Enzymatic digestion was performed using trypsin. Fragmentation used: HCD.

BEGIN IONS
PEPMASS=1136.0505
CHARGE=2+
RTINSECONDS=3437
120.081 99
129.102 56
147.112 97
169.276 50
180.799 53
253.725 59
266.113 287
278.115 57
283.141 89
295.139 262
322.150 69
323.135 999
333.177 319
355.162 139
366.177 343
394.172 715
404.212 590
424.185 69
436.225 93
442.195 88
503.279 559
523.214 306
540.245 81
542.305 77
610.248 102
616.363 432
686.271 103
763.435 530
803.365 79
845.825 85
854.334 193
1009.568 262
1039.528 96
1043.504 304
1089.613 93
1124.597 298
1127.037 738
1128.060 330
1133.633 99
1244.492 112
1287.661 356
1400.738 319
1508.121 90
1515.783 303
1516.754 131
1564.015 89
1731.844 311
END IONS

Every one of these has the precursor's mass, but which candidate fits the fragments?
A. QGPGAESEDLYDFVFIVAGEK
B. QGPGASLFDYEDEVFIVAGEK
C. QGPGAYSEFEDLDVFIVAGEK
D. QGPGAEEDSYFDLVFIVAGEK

Choice A, QGPGAESEDLYDFVFIVAGEK.

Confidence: very high
Annotation:
323.135: b4-NH3
1127.037: precursor-H2O^2
394.172: b5-NH3
404.212: y4
503.279: y5
763.435: y7
616.363: y6
1287.661: y11
1400.738: y12
333.177: y3
1731.844: y15
523.214: b6-NH3
1043.504: y19^2
1515.783: y13
1124.597: y10
266.113: b3-NH3
1009.568: y9
355.162: int PGAE
1244.492: b12-H2O
610.248: b7-NH3
120.081: Imm-F
147.112: y1
283.141: b3
442.195: int PGAES
540.245: b6
322.150: b4-H2O
129.102: y1-H2O